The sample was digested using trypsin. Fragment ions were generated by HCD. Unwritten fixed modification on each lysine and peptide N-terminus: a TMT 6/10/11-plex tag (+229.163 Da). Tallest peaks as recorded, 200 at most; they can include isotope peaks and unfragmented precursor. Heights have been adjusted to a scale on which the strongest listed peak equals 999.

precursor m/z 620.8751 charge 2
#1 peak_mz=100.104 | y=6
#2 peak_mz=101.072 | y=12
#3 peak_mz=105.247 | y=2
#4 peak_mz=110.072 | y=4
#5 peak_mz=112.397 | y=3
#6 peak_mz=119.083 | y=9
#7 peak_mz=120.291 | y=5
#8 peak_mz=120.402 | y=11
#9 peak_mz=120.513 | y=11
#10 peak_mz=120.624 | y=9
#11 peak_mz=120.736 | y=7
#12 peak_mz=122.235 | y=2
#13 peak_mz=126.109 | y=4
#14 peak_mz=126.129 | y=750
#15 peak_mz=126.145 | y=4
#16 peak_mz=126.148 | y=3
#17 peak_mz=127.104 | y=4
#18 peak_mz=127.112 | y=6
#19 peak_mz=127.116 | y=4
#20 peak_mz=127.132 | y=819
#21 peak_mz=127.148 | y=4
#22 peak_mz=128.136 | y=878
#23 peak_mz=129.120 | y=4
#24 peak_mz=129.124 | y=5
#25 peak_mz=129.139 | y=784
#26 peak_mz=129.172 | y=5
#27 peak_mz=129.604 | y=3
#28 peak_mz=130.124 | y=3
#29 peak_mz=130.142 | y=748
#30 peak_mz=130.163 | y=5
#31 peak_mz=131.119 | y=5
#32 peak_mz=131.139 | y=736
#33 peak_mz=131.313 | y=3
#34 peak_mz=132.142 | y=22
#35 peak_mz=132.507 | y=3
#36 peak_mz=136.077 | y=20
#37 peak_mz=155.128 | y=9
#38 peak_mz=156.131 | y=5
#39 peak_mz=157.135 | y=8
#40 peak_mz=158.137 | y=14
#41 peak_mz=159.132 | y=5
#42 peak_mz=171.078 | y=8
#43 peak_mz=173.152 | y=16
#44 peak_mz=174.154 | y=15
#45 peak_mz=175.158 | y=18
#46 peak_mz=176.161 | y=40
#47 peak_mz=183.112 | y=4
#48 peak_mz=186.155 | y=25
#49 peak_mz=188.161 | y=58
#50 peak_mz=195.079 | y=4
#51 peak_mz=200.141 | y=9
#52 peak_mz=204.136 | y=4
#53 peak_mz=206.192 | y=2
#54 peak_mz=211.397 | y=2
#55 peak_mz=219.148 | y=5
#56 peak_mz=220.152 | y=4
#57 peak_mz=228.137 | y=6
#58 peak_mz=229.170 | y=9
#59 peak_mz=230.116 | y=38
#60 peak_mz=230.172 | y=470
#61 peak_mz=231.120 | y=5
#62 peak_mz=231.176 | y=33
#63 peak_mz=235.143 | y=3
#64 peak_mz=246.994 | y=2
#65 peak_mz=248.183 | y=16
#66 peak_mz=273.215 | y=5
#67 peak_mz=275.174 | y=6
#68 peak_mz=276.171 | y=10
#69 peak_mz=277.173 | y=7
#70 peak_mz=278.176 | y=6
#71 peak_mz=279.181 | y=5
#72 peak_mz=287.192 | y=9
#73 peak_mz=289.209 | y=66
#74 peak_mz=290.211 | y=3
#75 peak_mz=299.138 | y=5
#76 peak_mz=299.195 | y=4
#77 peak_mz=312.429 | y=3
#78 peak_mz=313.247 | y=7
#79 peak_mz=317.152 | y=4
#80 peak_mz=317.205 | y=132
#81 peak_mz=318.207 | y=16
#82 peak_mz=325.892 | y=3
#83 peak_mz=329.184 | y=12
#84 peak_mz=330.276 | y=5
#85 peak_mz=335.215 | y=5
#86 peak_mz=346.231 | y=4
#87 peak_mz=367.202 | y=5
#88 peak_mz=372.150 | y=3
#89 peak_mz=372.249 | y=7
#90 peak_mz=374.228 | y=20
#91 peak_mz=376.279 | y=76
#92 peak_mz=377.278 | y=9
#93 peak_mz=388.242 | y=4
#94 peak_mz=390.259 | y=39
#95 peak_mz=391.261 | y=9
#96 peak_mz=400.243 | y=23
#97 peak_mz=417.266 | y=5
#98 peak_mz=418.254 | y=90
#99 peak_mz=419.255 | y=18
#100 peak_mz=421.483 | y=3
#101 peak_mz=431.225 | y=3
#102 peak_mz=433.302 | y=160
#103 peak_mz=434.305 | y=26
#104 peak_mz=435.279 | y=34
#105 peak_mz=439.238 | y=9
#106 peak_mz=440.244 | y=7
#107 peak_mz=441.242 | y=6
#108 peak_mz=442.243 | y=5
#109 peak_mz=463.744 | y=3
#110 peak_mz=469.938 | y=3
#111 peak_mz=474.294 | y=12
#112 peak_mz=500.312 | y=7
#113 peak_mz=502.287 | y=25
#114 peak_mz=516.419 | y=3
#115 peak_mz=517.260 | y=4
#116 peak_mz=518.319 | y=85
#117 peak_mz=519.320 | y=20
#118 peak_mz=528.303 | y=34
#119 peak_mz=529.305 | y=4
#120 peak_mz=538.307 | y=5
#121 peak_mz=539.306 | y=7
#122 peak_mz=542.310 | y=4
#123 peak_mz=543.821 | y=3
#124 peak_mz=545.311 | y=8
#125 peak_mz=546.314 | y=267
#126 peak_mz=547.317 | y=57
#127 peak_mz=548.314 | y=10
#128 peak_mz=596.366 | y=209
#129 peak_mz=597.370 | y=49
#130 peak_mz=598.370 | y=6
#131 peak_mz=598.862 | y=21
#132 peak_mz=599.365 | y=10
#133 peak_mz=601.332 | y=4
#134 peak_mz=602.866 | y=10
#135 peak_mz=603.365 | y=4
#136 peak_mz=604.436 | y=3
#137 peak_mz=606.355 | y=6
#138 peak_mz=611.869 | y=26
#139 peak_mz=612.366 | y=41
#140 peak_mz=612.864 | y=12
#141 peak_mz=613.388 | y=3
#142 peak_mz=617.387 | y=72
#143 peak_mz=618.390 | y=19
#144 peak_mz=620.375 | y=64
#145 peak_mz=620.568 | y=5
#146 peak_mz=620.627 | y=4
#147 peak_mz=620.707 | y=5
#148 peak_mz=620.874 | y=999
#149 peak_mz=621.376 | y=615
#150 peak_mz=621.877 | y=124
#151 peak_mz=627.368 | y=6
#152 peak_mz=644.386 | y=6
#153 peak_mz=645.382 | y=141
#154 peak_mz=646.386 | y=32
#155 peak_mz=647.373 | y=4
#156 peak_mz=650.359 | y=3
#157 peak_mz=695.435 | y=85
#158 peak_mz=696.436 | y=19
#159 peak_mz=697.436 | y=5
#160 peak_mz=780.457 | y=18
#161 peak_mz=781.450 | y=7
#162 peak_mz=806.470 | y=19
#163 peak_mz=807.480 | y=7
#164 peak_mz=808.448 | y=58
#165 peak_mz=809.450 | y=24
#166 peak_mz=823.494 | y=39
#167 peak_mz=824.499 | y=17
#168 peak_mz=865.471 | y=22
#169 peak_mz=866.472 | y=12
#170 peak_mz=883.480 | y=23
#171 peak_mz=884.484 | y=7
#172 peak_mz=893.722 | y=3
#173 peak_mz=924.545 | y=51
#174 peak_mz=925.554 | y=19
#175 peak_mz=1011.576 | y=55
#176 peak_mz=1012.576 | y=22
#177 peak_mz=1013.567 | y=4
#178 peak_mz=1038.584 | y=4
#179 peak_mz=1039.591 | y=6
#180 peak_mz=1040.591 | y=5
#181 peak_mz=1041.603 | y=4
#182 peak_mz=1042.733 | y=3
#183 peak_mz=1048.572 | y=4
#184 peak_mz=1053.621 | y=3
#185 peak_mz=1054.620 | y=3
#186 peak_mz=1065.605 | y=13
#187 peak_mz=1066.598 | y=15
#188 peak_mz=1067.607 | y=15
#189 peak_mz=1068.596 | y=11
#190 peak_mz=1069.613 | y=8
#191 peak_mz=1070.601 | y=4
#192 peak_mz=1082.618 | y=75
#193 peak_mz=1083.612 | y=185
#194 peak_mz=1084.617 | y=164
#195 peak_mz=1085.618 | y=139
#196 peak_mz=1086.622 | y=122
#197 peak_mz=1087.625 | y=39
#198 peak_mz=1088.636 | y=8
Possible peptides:
#1 STQVYGK [very strong, 99%]
Monoisotopic mass: 1239.7229 Da; Precursor mass error: +10.3 ppm; Bond coverage: 6 of 6; Neutral mass: 1239.736 Da; Order taken from the database: none
Fragment ions: {"620.87": "precursor++", "128.14": "reporter ion", "127.13": "reporter ion", "129.14": "reporter ion", "126.13": "reporter ion", "130.14": "reporter ion", "131.14": "reporter ion", "621.38": "precursor++ 13C", "230.17": "intact tag", "546.31": "b3", "596.37": "y3", "433.30": "y2", "645.38": "b4", "317.21": "b1", "621.88": "precursor++ 13C2", "418.25": "b2", "518.32": "a3", "695.44": "y4", "376.28": "y1", "617.39": "a4", "289.21": "a1", "808.45": "b5", "547.32": "b3 13C", "924.55": "y6", "597.37": "y3 13C", "612.37": "precursor-NH3++", "390.26": "a2", "823.49": "y5", "230.12": "internal TQ", "528.30": "b3-H2O", "231.18": "intact tag 13C", "646.39": "b4 13C", "611.87": "precursor-H2O++", "434.31": "y2 13C", "809.45": "b5 13C", "400.24": "b2-H2O", "132.14": "reporter ion 13C", "865.47": "b6", "519.32": "a3 13C", "136.08": "immonium Y", "925.55": "y6 13C", "696.44": "y4 13C", "618.39": "a4 13C", "806.47": "y5-NH3", "780.46": "a5", "419.26": "b2 13C", "824.50": "y5 13C", "318.21": "b1 13C", "329.18": "internal TQV", "866.47": "b6 13C", "612.86": "precursor-NH3++ 13C", "101.07": "immonium Q", "391.26": "a2 13C", "200.14": "internal QV-CO", "807.48": "y5-NH3 13C", "627.37": "b4-H2O", "598.37": "y3 13C2", "228.14": "internal QV", "231.12": "internal TQ 13C", "697.44": "y4 13C2", "529.31": "b3-H2O 13C", "290.21": "a1 13C"}